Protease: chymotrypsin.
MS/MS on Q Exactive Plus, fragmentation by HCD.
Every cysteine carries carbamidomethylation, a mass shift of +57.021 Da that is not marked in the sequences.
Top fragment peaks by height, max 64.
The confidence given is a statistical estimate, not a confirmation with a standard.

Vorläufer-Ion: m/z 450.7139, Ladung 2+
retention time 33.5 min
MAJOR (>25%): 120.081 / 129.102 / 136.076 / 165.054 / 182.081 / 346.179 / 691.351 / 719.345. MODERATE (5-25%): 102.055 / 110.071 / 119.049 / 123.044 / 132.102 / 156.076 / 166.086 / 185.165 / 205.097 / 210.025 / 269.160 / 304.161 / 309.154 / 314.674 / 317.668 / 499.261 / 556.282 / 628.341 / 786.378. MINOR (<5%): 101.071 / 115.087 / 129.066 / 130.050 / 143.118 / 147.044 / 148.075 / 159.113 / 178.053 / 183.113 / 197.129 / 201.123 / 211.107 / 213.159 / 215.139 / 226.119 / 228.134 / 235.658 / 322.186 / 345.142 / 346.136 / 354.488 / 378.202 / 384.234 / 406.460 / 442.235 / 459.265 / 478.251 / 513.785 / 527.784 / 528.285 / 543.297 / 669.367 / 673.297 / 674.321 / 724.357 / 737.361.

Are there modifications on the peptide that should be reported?
No, nothing to report.

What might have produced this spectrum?
GGLRDGYY (confident)

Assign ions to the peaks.
y1 (182.081); y2 (345.142); y5 (673.297); y6 (786.378); b3 (228.134); b4 (384.234); b5 (499.261); b6 (556.282); b7 (719.345); a6 (528.285); a7 (691.351); imm Y (136.076)

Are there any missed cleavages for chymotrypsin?
The chain stayed uncut after L3 and Y7, which makes 2.

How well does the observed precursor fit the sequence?
The computed m/z is 450.7141; the error is therefore -0.5 ppm.

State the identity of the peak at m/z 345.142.
Identity of m/z 345.142: y2 - the last 2 residues (YY), charge 1+.